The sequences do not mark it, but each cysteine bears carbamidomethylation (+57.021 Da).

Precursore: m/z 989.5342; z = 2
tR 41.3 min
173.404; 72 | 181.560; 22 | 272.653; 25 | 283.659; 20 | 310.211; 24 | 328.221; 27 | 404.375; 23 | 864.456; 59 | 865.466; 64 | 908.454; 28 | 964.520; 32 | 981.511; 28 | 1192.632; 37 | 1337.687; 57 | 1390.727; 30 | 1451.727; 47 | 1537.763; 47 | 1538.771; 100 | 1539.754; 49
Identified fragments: 864.456 is y7, 1192.632 is y10, 1537.763 is y14, 328.221 is b3, 310.211 is b3-18, 865.466 is y7 isotope
Likeliest peptide: LITLSNGSTQVAEQLFTR
Conf.: 60%
Measured neutral mass: 1977.054 Da

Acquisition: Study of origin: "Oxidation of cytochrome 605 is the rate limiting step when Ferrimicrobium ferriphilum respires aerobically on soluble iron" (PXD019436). The sample material stems from Ferrimicrobium acidiphilum DSM 19497. Experimental condition: strain: DSM 19497; material: cells. Enzyme: trypsin. Data were collected with HCD fragmentation on Orbitrap Fusion.